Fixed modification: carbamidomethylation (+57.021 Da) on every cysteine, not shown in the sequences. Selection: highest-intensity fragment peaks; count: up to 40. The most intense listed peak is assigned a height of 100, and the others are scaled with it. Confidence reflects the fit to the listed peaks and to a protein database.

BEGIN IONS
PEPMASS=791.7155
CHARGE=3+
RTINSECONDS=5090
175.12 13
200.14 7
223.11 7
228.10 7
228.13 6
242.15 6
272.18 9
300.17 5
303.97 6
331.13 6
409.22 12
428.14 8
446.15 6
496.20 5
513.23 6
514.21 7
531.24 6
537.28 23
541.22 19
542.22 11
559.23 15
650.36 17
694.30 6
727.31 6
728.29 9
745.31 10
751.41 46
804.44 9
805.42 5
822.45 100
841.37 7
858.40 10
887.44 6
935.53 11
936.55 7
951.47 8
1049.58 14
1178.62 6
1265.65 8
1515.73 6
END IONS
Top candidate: ESDNIWISYSENIATLQFSR
P(correct): 99%
Modified residues: none
Explained intensity: 84%
Bonds covered: 14 of 19
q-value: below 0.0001
From protein: Titin (Ttn, A2ASS6)
Residues whose order the peaks leave open: E1-N4, S8-Y9, F18-S19
Peaks accounted for: 175.12 y1+; 200.14 int(NI-CO); 228.13 int(NI); 242.15 int(LQ); 272.18 int(IW-CO); 300.17 int(IW); 331.13 int(SEN); 409.22 y3+; 428.14 b4-H2O+; 446.15 b4+; 531.24 a5+; 537.28 y4+; 541.22 b5-H2O+; 559.23 b5+; 650.36 y5+; 727.31 b6-H2O+; 728.29 b6-NH3+; 745.31 b6+; 751.41 y6+; 804.44 y7-H2O+; 805.42 y7-NH3+; 822.45 y7+; 841.37 b7-NH3+; 858.40 b7+; 935.53 y8+; 1049.58 y9+; 1178.62 y10+; 1265.65 y11+; 1515.73 y13+

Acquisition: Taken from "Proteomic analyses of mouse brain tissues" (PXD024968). Origin (species): Mus musculus. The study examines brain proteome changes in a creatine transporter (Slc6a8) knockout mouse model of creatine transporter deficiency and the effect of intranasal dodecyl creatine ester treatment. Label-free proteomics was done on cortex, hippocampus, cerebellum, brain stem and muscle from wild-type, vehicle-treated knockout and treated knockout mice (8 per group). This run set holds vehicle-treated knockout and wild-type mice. Proteins were subjected to digestion with trypsin. Instrument and fragmentation method: Q Exactive HF, HCD.